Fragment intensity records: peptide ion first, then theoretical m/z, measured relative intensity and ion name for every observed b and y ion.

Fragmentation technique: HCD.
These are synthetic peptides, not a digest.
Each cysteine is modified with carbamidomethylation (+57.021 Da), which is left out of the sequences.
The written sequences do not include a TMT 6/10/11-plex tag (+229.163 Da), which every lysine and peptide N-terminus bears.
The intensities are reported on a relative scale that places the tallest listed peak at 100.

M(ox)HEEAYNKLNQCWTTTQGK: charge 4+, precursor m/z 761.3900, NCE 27
m_z=281.182; int=9; ion=y3(2+)
m_z=322.157; int=3; ion=b3(2+)
m_z=331.705; int=9; ion=y4(2+)
m_z=376.276; int=14; ion=y1
m_z=382.229; int=3; ion=y5(2+)
m_z=386.678; int=6; ion=b4(2+)
m_z=422.197; int=12; ion=b5(2+)
m_z=432.753; int=3; ion=y6(2+)
m_z=433.297; int=100; ion=y2
m_z=493.255; int=6; ion=b8(3+)
m_z=503.729; int=5; ion=b6(2+)
m_z=514.265; int=3; ion=b2
m_z=525.793; int=2; ion=y7(2+)
m_z=530.950; int=5; ion=b9(3+)
m_z=560.750; int=5; ion=b7(2+)
m_z=561.356; int=56; ion=y3
m_z=568.964; int=6; ion=b10(3+)
m_z=611.650; int=24; ion=b11(3+)
m_z=662.403; int=44; ion=y4
m_z=664.994; int=26; ion=b12(3+)
m_z=727.020; int=11; ion=b13(3+)
m_z=739.379; int=24; ion=b8(2+)
m_z=763.451; int=38; ion=y5
m_z=772.350; int=2; ion=b4
m_z=794.385; int=2; ion=b15(3+)
m_z=795.921; int=21; ion=b9(2+)
m_z=843.387; int=3; ion=b5
m_z=852.943; int=17; ion=b10(2+)
m_z=864.499; int=23; ion=y6
m_z=870.754; int=2; ion=b17(3+)
m_z=916.972; int=21; ion=b11(2+)
m_z=996.987; int=15; ion=b12(2+)
m_z=1019.051; int=2; ion=y13(2+)
m_z=1050.578; int=5; ion=y7
m_z=1090.027; int=11; ion=b13(2+)
m_z=1140.551; int=8; ion=b14(2+)
m_z=1191.075; int=3; ion=b15(2+)
m_z=1210.609; int=2; ion=y8

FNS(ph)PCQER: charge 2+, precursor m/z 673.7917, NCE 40
m_z=175.119; int=81; ion=y1
m_z=304.162; int=11; ion=y2
m_z=377.239; int=42; ion=b1
m_z=432.220; int=10; ion=y3
m_z=491.282; int=36; ion=b2
m_z=689.304; int=100; ion=y5

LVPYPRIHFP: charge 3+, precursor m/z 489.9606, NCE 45
m_z=116.071; int=90; ion=y1
m_z=263.139; int=9; ion=y2
m_z=343.254; int=73; ion=b1
m_z=442.323; int=100; ion=b2
m_z=478.300; int=51; ion=b6(2+)
m_z=534.842; int=6; ion=b7(2+)
m_z=539.375; int=4; ion=b3
m_z=603.371; int=4; ion=b8(2+)
m_z=669.383; int=4; ion=y5
m_z=702.439; int=24; ion=b4
m_z=766.436; int=3; ion=y6
m_z=799.492; int=2; ion=b5
m_z=929.499; int=2; ion=y7

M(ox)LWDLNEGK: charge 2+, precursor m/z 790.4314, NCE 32
m_z=376.276; int=27; ion=y1
m_z=377.206; int=37; ion=b1
m_z=433.297; int=63; ion=y2
m_z=490.290; int=16; ion=b2
m_z=562.340; int=26; ion=y3
m_z=676.383; int=47; ion=y4
m_z=789.467; int=100; ion=y5
m_z=904.494; int=57; ion=y6
m_z=1018.523; int=7; ion=b6
m_z=1090.573; int=41; ion=y7
m_z=1147.566; int=10; ion=b7
m_z=1203.657; int=31; ion=y8

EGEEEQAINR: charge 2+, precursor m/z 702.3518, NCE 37
m_z=175.119; int=75; ion=y1
m_z=289.162; int=14; ion=y2
m_z=359.213; int=46; ion=b1
m_z=402.246; int=9; ion=y3
m_z=416.234; int=12; ion=b2
m_z=473.283; int=13; ion=y4
m_z=545.277; int=42; ion=b3
m_z=601.342; int=47; ion=y5
m_z=674.319; int=61; ion=b4
m_z=730.384; int=30; ion=y6
m_z=803.362; int=69; ion=b5
m_z=859.427; int=29; ion=y7
m_z=931.421; int=68; ion=b6
m_z=988.469; int=9; ion=y8
m_z=1002.458; int=100; ion=b7
m_z=1045.491; int=76; ion=y9
m_z=1115.542; int=32; ion=b8
m_z=1229.585; int=42; ion=b9

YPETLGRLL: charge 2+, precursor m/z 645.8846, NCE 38
m_z=132.102; int=2; ion=y1
m_z=245.186; int=8; ion=y2
m_z=393.234; int=74; ion=b1
m_z=401.287; int=1; ion=y3
m_z=458.309; int=5; ion=y4
m_z=490.286; int=2; ion=b2
m_z=523.795; int=37; ion=b7(2+)
m_z=571.393; int=4; ion=y5
m_z=580.337; int=5; ion=b8(2+)
m_z=619.329; int=16; ion=b3
m_z=672.440; int=20; ion=y6
m_z=720.377; int=24; ion=b4
m_z=801.483; int=5; ion=y7
m_z=833.461; int=10; ion=b5
m_z=898.536; int=100; ion=y8